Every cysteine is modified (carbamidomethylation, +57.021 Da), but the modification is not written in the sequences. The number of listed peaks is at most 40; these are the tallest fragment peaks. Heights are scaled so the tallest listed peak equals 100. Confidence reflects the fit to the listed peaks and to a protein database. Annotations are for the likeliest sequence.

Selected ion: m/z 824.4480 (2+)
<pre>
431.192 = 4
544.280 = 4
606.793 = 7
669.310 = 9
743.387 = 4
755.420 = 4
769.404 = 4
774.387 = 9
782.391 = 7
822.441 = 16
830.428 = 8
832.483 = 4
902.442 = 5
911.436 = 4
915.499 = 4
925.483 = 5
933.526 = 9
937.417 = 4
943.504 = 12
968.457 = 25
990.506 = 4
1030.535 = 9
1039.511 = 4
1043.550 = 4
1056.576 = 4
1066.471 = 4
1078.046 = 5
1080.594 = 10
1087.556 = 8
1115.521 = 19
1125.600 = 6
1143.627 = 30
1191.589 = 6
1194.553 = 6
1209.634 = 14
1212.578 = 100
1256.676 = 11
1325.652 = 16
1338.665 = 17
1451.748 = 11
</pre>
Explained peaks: [(832.483, "y8"), (933.526, "y9"), (1080.594, "y10"), (1209.634, "y11"), (1338.665, "y12"), (1451.748, "y13"), (915.499, "y9-H2O")]
Proposed sequence: VPLEEFTSGDLSILK
Match probability: 90%
Modifications: none; Chemical formula: C75H122N16O25; Precursor error: +2.9 ppm

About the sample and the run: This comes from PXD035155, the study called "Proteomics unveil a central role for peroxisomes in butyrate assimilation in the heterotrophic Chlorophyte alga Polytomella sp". The sample derives from Polytomella sp. SAG 198.80. The sample: strain: SAG 198.80; material: cells; medium: HBP medium with butyrate (1 gC/L); time: exponential growth phase. The digest was prepared with trypsin. Measured on Q Exactive HF.